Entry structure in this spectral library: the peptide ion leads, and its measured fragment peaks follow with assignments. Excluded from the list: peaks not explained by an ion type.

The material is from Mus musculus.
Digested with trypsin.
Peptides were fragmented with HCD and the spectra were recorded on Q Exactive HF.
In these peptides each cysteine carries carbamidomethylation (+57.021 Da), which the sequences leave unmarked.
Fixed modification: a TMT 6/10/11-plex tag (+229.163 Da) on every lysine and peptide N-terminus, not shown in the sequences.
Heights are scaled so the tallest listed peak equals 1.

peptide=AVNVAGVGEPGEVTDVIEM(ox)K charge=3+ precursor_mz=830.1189
(741.446 1.00) "b6", (284.124 0.73) "int GEP", (1026.578 0.72) "b9", (613.387 0.59) "b4", (514.319 0.53) "b3",
(684.424 0.50) "b5", (588.355 0.46) "y3-CH4SO", (701.440 0.41) "y4-CH4SO", (230.170 0.41) "intact tag", (840.514 0.40) "b7",
(376.276 0.37) "y1", (459.313 0.34) "y2-CH4SO", (897.535 0.33) "b8", (155.081 0.30) "int PG", (652.354 0.28) "y3",
(1016.582 0.27) "y7-CH4SO", (765.438 0.21) "y4", (383.192 0.21) "int VGEP", (599.267 0.21) "int PGEVTD", (585.392 0.20) "a4",
(400.276 0.20) "b2", (523.311 0.20) "y2", (915.535 0.17) "y6-CH4SO", (301.207 0.17) "b1", (800.508 0.17) "y5-CH4SO",
(187.071 0.17) "int GE", (998.582 0.17) "a9", (812.519 0.15) "a7", (1080.581 0.11) "y7", (316.150 0.11) "int VTD",
(273.212 0.10) "a1", (1398.768 0.08) "y11-CH4SO", (102.055 0.08) "imm(E)", (1115.652 0.08) "y8-CH4SO", (979.533 0.07) "y6",
(864.506 0.07) "y5", (286.139 0.06) "int VGE", (217.082 0.06) "int TD", (372.281 0.05) "a2", (214.119 0.05) "int VN",
(157.097 0.05) "int GV", (201.123 0.05) "int VT", (1309.693 0.05) "b12", (1179.650 0.04) "y8", (229.118 0.04) "int EV",
(656.429 0.04) "a5", (243.134 0.04) "int IE", (298.140 0.04) "int VTD-H2O", (183.113 0.04) "int VT-H2O"
Estimated confidence: 0.99